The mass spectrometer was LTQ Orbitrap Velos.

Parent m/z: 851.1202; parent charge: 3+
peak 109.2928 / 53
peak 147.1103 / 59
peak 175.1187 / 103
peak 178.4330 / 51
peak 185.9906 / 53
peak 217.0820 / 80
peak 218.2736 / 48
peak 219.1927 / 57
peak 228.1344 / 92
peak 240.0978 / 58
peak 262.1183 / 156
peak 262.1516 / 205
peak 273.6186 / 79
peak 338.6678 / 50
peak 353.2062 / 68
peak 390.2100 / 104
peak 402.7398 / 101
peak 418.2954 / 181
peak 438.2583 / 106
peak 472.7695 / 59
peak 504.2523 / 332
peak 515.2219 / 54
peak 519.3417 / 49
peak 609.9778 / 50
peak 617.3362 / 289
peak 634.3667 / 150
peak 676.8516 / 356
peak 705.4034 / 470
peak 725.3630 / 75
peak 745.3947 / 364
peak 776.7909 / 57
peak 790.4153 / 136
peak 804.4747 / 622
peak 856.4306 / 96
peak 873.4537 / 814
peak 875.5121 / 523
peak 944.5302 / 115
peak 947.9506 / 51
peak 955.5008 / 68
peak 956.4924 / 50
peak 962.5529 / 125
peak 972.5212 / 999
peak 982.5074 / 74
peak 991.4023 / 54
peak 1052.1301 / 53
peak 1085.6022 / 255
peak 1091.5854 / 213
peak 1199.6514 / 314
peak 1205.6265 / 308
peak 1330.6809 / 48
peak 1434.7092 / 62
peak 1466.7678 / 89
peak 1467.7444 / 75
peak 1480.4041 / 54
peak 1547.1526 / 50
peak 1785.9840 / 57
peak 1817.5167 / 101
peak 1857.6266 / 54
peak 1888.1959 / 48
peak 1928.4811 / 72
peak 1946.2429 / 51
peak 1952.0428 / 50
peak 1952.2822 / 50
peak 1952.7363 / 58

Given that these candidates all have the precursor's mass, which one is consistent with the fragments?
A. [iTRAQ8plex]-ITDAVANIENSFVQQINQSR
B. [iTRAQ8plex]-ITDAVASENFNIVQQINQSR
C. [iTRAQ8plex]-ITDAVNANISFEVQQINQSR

Answer: B

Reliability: 0.99
Fragment assignments: {"y1": 175.1187, "internal TD": 217.0820, "internal NI": 228.1344, "internal NF": 262.1183, "y2": 262.1516, "y3": 390.2100, "b1": 418.2954, "y4": 504.2523, "b2": 519.3417, "y5": 617.3362, "b3": 634.3667, "b4": 705.4034, "y6": 745.3947, "b5": 804.4747, "y7-NH3": 856.4306, "y7": 873.4537, "b6": 875.5121, "b7-H2O": 944.5302, "y8-NH3": 955.5008, "y8-NH3 isotope": 956.4924, "b7": 962.5529, "y8": 972.5212, "y9": 1085.6022, "b8": 1091.5854, "y10": 1199.6514, "b9": 1205.6265}